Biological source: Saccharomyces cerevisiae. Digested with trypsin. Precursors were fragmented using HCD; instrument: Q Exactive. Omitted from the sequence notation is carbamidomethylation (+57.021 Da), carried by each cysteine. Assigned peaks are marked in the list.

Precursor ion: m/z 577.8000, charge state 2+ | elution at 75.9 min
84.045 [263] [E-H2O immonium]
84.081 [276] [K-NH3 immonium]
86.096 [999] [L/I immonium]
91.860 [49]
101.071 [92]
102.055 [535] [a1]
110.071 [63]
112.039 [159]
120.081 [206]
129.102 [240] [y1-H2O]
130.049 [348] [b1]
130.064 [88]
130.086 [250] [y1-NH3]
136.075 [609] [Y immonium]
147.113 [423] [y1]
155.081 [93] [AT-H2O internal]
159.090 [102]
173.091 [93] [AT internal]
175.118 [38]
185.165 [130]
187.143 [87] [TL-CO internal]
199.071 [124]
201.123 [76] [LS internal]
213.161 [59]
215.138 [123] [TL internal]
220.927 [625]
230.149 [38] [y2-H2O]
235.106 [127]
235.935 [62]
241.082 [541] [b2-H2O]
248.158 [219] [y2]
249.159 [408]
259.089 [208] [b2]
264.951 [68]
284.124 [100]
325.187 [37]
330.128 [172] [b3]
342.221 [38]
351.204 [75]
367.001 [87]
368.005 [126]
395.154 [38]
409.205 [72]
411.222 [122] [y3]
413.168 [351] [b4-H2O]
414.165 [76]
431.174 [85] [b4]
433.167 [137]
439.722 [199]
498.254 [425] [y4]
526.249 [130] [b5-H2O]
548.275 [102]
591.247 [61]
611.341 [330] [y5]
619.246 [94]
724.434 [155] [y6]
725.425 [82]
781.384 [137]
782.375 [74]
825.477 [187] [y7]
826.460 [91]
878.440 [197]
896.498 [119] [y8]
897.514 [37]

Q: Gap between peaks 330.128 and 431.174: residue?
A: Gap of 101.046 observed, consistent with residue mass 101.048 for threonine (T).

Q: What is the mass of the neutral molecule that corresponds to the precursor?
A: 1153.585 Da; that is (m/z − 1.00728) times 2.

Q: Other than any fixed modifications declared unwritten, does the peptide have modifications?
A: Yes, this peptide has acetylation on the N-terminus.

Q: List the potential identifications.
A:
#1 [+42.0106]-SEATLLSYTK: 99%

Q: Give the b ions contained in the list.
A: b1, b2, b3 and b4.

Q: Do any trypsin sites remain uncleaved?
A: It has none.

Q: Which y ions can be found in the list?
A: y1, y2, y3, y4, y5, y6, y7 and y8.

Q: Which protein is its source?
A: Anthranilate phosphoribosyltransferase (TRP4, P07285), residues 2 to 11.